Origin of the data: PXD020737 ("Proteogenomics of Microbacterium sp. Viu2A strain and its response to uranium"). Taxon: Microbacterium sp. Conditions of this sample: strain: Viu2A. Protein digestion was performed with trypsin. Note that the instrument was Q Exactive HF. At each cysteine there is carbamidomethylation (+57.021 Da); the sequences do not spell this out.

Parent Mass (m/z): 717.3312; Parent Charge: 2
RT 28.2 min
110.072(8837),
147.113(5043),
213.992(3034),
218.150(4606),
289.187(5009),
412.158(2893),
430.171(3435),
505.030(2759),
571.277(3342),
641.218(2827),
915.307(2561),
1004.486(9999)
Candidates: {"EYHSEGDDIVAAK": "90%"}
Theoretical neutral mass: 1432.6470 Da; Precursor mass error: +0.6 ppm; Bonds covered: 5 of 12; Protein match: Triosephosphate isomerase (tpiA, A0AAJ5VDT3); Position in protein: 110-122; Neutral mass: 1432.648 Da; Residues the ladder does not order: E1-Y2, S4-V10
What each peak is:
110.072(8837) "imm(H)",
147.113(5043) "y1",
213.992(3034) "?",
218.150(4606) "y2",
289.187(5009) "y3",
412.158(2893) "b3-H2O",
430.171(3435) "b3",
505.030(2759) "?",
571.277(3342) "y11^2",
641.218(2827) "?",
915.307(2561) "b8-H2O",
1004.486(9999) "y10"